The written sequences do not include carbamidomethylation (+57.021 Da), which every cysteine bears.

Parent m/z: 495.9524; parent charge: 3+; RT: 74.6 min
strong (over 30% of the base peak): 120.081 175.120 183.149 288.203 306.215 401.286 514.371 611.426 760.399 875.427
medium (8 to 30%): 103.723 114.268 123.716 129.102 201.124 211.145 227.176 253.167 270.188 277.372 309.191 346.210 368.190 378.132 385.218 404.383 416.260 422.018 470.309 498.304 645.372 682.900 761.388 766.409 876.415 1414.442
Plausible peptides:
- LRDLFDDPLLLR (confidence 0.99)
PTMs: none; Mass error: +0.2 ppm; Intensity explained: 76%; Cleavages seen: 9 of 11; Neutral mass: 1484.835 Da; Residues whose order the peaks leave open: L1-D3
Annotation: 120.081 = immonium F, 175.120 = y1, 183.149 = internal PL-CO, 211.145 = internal PL, 227.176 = internal LL, 253.167 = b2-NH3, 288.203 = y2, 306.215 = y5(2+), 368.190 = b3-NH3, 378.132 = internal FDD, 385.218 = b3, 401.286 = y3, 470.309 = a4, 498.304 = b4, 514.371 = y4, 611.426 = y5, 645.372 = b5, 760.399 = b6, 875.427 = b7

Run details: The digesting enzyme was trypsin. Spectra were acquired by HCD fragmentation; the instrument was Q Exactive.